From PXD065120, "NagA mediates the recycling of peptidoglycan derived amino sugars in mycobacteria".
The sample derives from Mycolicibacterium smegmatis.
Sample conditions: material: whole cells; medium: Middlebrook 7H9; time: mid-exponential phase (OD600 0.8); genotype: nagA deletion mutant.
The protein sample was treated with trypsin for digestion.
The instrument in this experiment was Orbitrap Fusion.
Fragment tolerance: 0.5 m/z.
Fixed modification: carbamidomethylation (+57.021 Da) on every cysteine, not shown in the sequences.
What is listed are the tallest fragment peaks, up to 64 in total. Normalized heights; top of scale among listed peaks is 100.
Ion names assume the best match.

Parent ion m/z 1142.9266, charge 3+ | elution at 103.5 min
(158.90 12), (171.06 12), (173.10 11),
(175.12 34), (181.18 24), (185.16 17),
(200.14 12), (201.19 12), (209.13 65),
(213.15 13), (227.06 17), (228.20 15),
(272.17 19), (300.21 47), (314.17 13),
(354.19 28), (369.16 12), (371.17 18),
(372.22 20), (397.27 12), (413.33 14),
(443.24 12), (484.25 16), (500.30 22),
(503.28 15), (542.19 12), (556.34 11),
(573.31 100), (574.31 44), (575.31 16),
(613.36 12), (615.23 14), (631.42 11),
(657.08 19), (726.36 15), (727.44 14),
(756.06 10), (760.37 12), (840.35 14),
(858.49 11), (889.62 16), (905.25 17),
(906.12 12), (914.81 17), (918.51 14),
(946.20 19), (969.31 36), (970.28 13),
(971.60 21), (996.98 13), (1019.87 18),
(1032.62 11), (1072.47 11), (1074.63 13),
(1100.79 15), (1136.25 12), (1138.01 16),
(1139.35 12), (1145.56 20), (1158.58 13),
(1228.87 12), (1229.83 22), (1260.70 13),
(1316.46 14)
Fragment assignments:
mz,ion
175.12,y1 +R
573.31,y5
858.49,y8 +GLD
971.60,y9 +L
209.13,b2 +HA
372.22,b3 +Y
500.30,b5 +GA
613.36,b6 +L
726.36,b7 +L
905.25,b17^2
969.31,b18^2 +Q
1228.87,b23^2
556.34,y5-17
354.19,b3-18
181.18,a2
574.31,y5 M+1
Proposed peptide: HAYGALLLEQGRVEEAAQVYAADLGLDPTLSR
Certainty: 90%
Mods: none; Chemical formula: C151H240N42O49; Theoretical neutral mass: 3425.7579 Da; Share of listed intensity explained: 40%; Backbone bonds with an ion: 11 of 31; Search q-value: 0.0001; Residues whose order the peaks leave open: H1-A2, G4-A5, L8-A17, V19-D23, G25-D27, P28-S31